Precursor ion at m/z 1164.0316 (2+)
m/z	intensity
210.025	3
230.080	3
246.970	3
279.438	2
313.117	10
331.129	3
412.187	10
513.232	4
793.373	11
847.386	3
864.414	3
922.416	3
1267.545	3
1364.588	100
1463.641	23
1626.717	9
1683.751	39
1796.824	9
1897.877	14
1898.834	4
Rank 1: NDTVTLGYVPSEEEPFMNER
Confidence: 0.99
Precursor error: +2.7 ppm
Cleavages seen: 11 of 19
Residues whose order the peaks leave open: N1-D2, S11-E13, P15-R20
Identified fragments:
b2: 230.080
b3-H2O: 313.117
b3: 331.129
b4-H2O: 412.187
b5-H2O: 513.232
y6: 793.373
b8-NH3: 847.386
b8: 864.414
y7: 922.416
y10: 1267.545
y11: 1364.588
y12: 1463.641
y13: 1626.717
y14: 1683.751
y15: 1796.824
y16: 1897.877

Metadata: Digestion protease: trypsin. The mass spectrometer used for acquisition was Q Exactive.